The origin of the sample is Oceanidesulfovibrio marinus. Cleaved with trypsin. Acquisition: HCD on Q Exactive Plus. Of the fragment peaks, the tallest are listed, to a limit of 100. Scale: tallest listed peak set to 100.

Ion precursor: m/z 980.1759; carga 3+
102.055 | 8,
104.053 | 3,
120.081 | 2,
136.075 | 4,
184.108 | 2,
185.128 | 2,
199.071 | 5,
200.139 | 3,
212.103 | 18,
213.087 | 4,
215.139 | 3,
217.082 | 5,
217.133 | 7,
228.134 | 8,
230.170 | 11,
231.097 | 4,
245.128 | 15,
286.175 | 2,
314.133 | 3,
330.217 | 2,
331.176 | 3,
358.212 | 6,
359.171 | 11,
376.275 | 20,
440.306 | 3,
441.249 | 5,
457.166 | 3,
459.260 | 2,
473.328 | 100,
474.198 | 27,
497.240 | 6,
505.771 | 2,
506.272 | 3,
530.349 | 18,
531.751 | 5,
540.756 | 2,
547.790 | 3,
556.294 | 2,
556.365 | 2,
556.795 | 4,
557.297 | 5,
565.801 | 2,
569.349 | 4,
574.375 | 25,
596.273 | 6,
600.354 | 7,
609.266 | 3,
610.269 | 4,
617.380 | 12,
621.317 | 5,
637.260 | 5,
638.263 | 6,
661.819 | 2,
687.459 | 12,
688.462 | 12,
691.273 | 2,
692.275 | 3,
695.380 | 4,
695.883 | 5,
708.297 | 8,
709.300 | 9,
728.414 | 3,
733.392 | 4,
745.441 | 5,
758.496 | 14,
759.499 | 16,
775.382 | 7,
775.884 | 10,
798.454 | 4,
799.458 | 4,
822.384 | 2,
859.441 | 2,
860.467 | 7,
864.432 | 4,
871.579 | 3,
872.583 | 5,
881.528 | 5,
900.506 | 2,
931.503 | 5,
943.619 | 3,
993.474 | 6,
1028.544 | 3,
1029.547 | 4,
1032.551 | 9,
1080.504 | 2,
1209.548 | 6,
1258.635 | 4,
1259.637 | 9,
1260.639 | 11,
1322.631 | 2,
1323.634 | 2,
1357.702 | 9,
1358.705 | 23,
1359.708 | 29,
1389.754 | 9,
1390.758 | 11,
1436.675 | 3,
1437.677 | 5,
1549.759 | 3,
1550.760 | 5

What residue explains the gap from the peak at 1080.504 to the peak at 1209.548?
The gap amounts to 129.044; the matching residue is glutamate (E) at residue mass 129.043.

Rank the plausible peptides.
(tmt)-ELSSSMESEINLPFITADQSGPK(tmt) - confident, 99%

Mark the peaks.
y1 +K(tmt): 376.275
y2 +P: 473.328
y3 +G: 530.349
y4 +S: 617.380
y5 +Q: 745.441
y6 +D: 860.467
y7 +A: 931.503
y8 +T: 1032.551
y11 +PFI: 1389.754
y11++: 695.380
b5: 733.392
b6 +M: 864.432
b7 +E: 993.474
b8 +S: 1080.504
b9 +E: 1209.548
b10 +I: 1322.631
b11 +N: 1436.675
b12 +L: 1549.759
y4-NH3: 600.354
y5-NH3: 728.414
internal ITA: 286.175
internal LPF: 358.212
internal PFIT: 459.260
imm(E): 102.055
imm(M): 104.053
imm(F): 120.081
cleaved tag: 230.170
y11++ 13C: 695.883
b10 13C: 1323.634
y11 13C: 1390.758
b11 13C: 1437.677
b12 13C: 1550.760